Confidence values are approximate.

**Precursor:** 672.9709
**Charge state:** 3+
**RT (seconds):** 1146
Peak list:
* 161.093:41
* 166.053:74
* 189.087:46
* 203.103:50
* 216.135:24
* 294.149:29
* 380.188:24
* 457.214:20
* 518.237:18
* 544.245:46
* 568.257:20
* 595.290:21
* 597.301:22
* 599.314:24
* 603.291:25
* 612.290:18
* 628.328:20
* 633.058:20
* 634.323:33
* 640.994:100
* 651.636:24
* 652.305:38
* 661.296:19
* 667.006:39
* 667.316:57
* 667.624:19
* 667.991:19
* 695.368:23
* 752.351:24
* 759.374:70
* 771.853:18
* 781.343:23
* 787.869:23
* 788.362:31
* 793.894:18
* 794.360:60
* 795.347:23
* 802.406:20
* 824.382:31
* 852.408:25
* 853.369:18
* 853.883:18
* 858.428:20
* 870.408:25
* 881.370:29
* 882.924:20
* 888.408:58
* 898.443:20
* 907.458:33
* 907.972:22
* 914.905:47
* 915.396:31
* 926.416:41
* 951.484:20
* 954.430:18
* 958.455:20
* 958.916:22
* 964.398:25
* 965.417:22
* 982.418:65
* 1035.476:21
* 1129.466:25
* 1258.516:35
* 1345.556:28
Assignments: 166.053 is y1, 294.149 is y2, 457.214 is y3, 544.245 is y4, 759.374 is y6, 380.188 is y6++, 888.408 is y7, 1035.476 is y8, 518.237 is y8++, 612.290 is y10++, 914.905 is y15++, 189.087 is b2, 881.370 is b8, 982.418 is b9, 1258.516 is b11, 1345.556 is b12, 926.416 is b16++, 695.368 is y6-CH4SO, 870.408 is y7-H2O, 824.382 is y14-H2O++, 661.296 is b6-H2O, 964.398 is b9-H2O, 771.853 is b14-H2O++, 853.369 is b15-H2O++, 853.883 is b15-NH3++, 161.093 is a2, 954.430 is a9, 651.636 is parent-CH4SO+++, 216.135 is int(SK)
Interpretation: TSYNRGDSTFESKSYKM[+15.9949]
Reliability: high
Modifications: oxidation on M17; Formula: C85H129N23O32S; Monoisotopic mass: 2015.8895 Da; Precursor error: +0.7 ppm; Protein: Fibrinogen alpha chain (FGA, P02671); Precursor neutral mass: 2015.891 Da; Stretches of unproven order: T1-S2, Y3-D7

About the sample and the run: Origin (species): Homo sapiens. No protease was used to prepare these peptides. Acquired on Q Exactive HF.